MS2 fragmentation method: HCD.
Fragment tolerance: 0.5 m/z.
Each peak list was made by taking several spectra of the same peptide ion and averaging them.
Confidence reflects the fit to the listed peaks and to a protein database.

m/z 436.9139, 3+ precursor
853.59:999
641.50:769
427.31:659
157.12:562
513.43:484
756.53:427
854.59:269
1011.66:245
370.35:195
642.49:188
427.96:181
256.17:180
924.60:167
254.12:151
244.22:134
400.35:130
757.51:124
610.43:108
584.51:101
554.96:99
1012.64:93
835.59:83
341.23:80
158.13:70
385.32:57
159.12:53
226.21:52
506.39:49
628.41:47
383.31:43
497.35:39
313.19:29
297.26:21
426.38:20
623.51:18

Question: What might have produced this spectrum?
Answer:
- ISPSAPDGALRPK - firm, 99%

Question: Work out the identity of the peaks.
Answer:
- y2+, 244.22
- y3+, 400.35
- y4+, 513.43
- y5+, 584.51
- y6+, 641.50
- y7+, 756.53
- y8+, 853.59
- y8++, 427.31
- y9+, 924.60
- y10+, 1011.66
- y10++, 506.39
- y11++, 554.96
- b4+, 385.32
- y2-H2O+, 226.21
- y3-NH3+, 383.31
- y8-H2O+, 835.59
- y10-H2O++, 497.35
- y6+ iso1, 642.49
- y7+ iso1, 757.51
- y8+ iso1, 854.59
- y10+ iso1, 1012.64

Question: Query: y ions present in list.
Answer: y2, y3, y4, y5, y6, y7, y8, y9, y10 and y11.

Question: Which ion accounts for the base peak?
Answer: The ion observed at m/z 853.59 is y8+. It represents the last 8 residues (PDGALRPK), charge 1+.

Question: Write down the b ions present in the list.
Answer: b4.